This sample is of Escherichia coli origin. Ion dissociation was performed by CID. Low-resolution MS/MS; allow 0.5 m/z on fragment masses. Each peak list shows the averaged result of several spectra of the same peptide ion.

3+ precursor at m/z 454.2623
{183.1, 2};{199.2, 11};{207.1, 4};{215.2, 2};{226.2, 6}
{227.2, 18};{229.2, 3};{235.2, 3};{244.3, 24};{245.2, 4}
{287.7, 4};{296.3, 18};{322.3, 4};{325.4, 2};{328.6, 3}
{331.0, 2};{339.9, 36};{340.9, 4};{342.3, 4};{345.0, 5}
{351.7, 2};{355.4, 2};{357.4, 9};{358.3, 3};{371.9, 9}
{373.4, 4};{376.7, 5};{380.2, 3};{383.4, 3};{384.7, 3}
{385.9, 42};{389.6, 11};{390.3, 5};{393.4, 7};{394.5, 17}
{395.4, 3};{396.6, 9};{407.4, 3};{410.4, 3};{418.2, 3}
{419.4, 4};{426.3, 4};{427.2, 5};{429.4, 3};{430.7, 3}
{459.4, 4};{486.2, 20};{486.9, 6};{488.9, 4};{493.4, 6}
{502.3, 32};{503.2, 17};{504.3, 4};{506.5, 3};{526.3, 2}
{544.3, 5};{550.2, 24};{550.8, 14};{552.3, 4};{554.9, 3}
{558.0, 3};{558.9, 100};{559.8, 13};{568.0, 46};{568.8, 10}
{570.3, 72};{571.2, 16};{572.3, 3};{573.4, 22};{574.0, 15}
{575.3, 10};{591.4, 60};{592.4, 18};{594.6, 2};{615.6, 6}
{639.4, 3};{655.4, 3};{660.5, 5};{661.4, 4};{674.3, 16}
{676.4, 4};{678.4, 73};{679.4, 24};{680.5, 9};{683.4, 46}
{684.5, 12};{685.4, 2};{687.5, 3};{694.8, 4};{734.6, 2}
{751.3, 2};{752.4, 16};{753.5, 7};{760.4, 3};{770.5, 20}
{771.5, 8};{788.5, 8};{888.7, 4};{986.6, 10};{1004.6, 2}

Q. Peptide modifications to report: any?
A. None.

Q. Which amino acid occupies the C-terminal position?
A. Lysine, K.

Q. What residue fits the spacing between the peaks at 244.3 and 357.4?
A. The gap amounts to 113.1; the matching residue is leucine or isoleucine (L/I) at residue mass 113.1.

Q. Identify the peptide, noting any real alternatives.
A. LLIDDLSFSIPK
Reliability: 99%

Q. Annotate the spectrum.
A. y2 at 244.3, y3 at 357.4, y5 at 591.4, y5++ at 296.3, y6 at 678.4, y6++ at 339.9, y7++ at 396.6, y10++ at 568.0, b2 at 227.2, b5 at 570.3, b6 at 683.4, b7 at 770.5, b7++ at 385.9, y2-H2O at 226.2, y4-H2O at 426.3, y5-H2O at 573.4, b3-H2O at 322.3, b5-H2O at 552.3, b7-H2O at 752.4, a2 at 199.2, y9-H2O++ or b9++ at 502.3, y10-H2O++ or b10++ at 558.9, y3 isotope at 358.3, b5 isotope at 571.2, y5 isotope at 592.4, y6 isotope at 679.4, b6 isotope at 684.5, b7-H2O isotope at 753.5, b7 isotope at 771.5

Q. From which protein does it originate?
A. Energy-dependent translational throttle protein EttA (ettA, P0A9W3), residues 337 to 348.

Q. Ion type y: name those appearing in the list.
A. y2, y3, y5, y6, y7 and y10.

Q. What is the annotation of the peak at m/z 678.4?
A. The ion at m/z 678.4 is y6, corresponding to the last 6 residues (SFSIPK), charge 1+.